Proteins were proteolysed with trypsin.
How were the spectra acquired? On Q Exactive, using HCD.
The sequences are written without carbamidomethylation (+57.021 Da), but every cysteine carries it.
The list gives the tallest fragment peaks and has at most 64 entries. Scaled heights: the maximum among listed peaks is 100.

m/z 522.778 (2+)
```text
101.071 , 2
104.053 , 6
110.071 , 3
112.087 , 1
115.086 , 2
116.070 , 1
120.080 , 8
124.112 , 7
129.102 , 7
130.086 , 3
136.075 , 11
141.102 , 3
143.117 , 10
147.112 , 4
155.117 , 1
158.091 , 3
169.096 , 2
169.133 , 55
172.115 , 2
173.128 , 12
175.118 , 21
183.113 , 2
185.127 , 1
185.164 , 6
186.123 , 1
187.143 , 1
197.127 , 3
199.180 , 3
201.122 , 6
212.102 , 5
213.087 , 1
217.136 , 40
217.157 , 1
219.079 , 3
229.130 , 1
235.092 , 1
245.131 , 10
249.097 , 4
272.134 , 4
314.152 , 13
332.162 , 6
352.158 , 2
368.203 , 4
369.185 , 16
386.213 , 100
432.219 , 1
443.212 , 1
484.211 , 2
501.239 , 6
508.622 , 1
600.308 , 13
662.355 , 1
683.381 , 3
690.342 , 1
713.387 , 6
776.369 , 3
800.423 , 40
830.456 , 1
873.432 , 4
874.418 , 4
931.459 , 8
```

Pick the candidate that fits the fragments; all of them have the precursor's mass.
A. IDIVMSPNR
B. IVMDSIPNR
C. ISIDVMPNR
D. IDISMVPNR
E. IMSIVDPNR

Answer E: IMSIVDPNR. Matching b and y ions: 3 for A, 3 for B, 4 for C, 3 for D and 9 for E.

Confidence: very strong
Fragment assignments:
104.053: M immonium
112.087: R-NH3 immonium
158.091: y1-NH3
173.128: int SI-CO
175.118: y1
183.113: int SI-H2O
201.122: int SI
212.102: int PN
213.087: int DP
217.136: a2
219.079: int MS
245.131: b2
272.134: y2-NH3
314.152: b3-H2O
332.162: b3
368.203: y3-H2O
369.185: y3-NH3
386.213: y3
484.211: y4-NH3
501.239: y4
600.308: y5
713.387: y6
800.423: y7
931.459: y8